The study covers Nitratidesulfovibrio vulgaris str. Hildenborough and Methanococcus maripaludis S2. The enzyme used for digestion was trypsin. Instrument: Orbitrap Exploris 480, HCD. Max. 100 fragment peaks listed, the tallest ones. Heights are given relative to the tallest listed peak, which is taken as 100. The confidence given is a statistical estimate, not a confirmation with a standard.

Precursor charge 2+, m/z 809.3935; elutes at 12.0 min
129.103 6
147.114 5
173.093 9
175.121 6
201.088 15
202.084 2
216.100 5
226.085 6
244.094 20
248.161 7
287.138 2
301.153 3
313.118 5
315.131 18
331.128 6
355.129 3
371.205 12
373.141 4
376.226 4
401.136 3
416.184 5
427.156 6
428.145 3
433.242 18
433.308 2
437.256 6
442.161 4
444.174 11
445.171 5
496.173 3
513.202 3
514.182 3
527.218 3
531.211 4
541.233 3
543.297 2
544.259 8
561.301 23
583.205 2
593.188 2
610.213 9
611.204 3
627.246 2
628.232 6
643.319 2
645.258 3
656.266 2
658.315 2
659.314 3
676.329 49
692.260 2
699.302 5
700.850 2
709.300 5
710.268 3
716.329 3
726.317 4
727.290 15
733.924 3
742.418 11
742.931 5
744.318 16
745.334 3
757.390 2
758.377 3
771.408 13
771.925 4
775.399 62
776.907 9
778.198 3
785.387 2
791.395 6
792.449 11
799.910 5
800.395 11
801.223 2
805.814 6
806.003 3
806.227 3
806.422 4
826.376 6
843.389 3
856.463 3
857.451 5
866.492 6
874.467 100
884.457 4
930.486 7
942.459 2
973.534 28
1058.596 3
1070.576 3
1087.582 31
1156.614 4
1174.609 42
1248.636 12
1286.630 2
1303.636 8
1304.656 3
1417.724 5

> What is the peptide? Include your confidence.
- AENESNVVVDQGQTK: almost certain

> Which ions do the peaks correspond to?
y8 874.467, y7 775.399, y6 676.329, y11 1174.609, y10 1087.582, y9 973.534, y5 561.301, internal-EN 244.094, y4 433.242, b3 315.131, b7 744.318, b2 201.088, b7-NH3 727.290, prec-H2O++ 800.395, b4 444.174, a2 173.093, y2 248.161, internal-NES 331.128, internal-EN-H2O 226.085, y1-H2O 129.103, internal-EN-CO 216.100, internal-NESN 445.171, internal-NES-H2O 313.118, y1 147.114, b5 531.211, b8 843.389, y8-H2O 856.463, a7 716.329, b5-NH3 514.182, b6 645.258, internal-SNV 301.153, y7-NH3 758.377, b5-H2O 513.202, b9 942.459, b6-H2O 627.246, a3 287.138, y7-H2O 757.390, y5-H2O 543.297, y12-H2O++ 643.319, y12-NH3 1286.630, internal-SN 202.084, y6-H2O 658.315

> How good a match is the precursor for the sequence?
The deviation from the calculated m/z of 809.3894 is +5.1 ppm.

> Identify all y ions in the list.
y1, y2, y4, y5, y6, y7, y8, y9, y10 and y11.